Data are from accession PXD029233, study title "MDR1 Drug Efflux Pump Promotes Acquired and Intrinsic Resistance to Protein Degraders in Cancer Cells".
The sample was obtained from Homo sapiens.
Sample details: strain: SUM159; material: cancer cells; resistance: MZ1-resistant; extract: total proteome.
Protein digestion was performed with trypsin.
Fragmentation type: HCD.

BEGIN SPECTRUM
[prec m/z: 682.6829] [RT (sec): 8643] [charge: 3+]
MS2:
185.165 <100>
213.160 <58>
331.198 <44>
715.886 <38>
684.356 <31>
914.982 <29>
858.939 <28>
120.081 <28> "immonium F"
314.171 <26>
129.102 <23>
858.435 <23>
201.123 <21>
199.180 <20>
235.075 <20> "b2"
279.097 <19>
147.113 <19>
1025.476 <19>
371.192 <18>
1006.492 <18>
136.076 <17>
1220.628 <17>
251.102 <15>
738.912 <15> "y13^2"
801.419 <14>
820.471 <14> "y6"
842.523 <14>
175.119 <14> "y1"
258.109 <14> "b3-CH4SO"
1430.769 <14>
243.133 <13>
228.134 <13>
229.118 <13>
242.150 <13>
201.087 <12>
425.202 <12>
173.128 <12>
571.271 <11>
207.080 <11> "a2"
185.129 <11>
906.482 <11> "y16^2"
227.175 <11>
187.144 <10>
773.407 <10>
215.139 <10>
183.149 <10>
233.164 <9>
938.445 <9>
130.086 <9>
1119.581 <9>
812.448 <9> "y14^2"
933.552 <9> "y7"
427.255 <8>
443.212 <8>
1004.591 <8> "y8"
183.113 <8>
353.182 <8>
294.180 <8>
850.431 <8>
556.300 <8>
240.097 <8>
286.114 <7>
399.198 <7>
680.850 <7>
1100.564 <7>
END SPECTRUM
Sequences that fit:
  M[Oxidation]SSTFIGNSTAIQELFKR - 90%
Precursor error: +0.8 ppm | Share of listed intensity explained: 14% | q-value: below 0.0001 | From protein: Tubulin beta-3 chain (TUBB3, Q13509) | Location: 363-380 | Taxon: Homo sapiens | Order taken from the database: M1-S2, S3-T4, I6-T10, Q13-K17